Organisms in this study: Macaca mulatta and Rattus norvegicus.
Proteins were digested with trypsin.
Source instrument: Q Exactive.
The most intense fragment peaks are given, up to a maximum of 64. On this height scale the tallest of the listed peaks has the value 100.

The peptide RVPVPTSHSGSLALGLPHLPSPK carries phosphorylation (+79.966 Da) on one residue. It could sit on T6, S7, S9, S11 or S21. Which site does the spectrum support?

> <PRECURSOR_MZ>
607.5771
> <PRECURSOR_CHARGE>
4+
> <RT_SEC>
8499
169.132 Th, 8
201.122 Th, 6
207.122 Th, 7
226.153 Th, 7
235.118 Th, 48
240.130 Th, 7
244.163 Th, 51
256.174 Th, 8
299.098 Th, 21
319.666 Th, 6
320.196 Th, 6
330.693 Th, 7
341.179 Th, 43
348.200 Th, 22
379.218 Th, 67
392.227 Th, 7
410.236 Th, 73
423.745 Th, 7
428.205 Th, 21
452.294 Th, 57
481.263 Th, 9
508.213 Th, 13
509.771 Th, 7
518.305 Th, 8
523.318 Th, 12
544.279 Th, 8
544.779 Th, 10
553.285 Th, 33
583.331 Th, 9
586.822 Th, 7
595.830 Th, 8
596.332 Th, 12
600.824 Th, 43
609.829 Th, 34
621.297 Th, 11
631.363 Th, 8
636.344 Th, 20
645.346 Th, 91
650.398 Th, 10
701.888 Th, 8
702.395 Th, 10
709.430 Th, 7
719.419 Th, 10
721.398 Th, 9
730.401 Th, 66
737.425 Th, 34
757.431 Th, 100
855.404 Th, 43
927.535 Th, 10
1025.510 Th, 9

b13++ at 645.346, b15++ at 730.401 and y7+ at 855.404 can be matched with the modification on S21, but not with it on S11. The site that agrees with b13++ at 645.346, b15++ at 730.401 and y7+ at 855.404 is S21 and not S9. When tested against b13++ at 645.346, b15++ at 730.401 and y7+ at 855.404, the placement at S21 holds and the placement at S7 does not. It is on S21, making the peptide RVPVPTSHSGSLALGLPHLPS(+79.97)PK.

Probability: 0.99
Annotated peaks: 244.163 -> y2+, 508.213 -> y4+, 621.297 -> y5+, 855.404 -> y7+, 428.205 -> y7++, 1025.510 -> y9+, 256.174 -> b2+, 452.294 -> b4+, 650.398 -> b6+, 737.425 -> b7+, 481.263 -> b9++, 509.771 -> b10++, 553.285 -> b11++, 609.829 -> b12++, 645.346 -> b13++, 701.888 -> b14++, 730.401 -> b15++, 226.153 -> y2-H2O+, 410.236 -> y4-H3PO4+, 523.318 -> y5-H3PO4+, 330.693 -> y6-H3PO4++, 757.431 -> y7-H3PO4+, 379.218 -> y7-H3PO4++, 927.535 -> y9-H3PO4+, 719.419 -> b7-H2O+, 544.279 -> b11-H2O++, 544.779 -> b11-NH3++, 600.824 -> b12-H2O++, 636.344 -> b13-H2O++, 721.398 -> b15-H2O++, 709.430 -> a7+, 201.122 -> internal-SL, 207.122 -> internal-PH-CO, 235.118 -> internal-PH, 348.200 -> internal-LPH, 702.395 -> b14++ isotope